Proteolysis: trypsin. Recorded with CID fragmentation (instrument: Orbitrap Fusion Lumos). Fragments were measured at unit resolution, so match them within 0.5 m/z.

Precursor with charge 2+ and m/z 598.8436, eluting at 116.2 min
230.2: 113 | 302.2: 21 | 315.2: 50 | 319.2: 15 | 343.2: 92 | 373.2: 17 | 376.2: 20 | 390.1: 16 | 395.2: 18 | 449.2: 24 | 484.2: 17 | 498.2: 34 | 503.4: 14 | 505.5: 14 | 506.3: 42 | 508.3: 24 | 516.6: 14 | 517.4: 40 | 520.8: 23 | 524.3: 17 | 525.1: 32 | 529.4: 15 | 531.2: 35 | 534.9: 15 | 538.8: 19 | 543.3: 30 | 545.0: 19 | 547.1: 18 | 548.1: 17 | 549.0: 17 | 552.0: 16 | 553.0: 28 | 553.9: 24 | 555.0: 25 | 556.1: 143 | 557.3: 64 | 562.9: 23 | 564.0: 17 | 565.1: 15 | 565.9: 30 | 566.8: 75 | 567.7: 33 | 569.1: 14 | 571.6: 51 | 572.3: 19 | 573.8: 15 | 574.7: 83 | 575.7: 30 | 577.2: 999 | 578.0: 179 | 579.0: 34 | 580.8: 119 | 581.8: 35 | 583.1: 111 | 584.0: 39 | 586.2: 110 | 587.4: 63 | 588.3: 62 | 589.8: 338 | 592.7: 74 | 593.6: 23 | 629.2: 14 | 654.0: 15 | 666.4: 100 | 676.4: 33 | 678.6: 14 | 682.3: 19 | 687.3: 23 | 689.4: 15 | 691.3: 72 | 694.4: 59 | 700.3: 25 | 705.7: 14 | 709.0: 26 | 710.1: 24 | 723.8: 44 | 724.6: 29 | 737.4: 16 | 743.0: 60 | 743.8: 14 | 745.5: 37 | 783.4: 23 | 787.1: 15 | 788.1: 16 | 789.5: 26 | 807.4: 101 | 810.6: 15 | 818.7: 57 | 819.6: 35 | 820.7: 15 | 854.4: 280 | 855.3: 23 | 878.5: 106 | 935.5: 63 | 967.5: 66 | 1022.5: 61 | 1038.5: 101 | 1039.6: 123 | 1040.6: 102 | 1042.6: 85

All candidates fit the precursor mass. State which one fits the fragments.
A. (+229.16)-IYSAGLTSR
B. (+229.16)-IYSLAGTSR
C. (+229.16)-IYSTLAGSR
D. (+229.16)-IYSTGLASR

Choice C, (+229.16)-IYSTLAGSR. For the b and y ions, the match counts are 7 for A, 7 for B, 13 for C and 9 for D.

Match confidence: secure
Fragment assignments: 691.3 [y7]; 854.4 [y8]; 343.2 [b1]; 506.3 [b2]; 694.4 [b4]; 807.4 [b5]; 878.5 [b6]; 935.5 [b7]; 1022.5 [b8]; 676.4 [b4-H2O]; 789.5 [b5-H2O]; 315.2 [a1]; 666.4 [a4]; 589.8 [precursor-H2O²⁺]; 855.3 [y8 13C]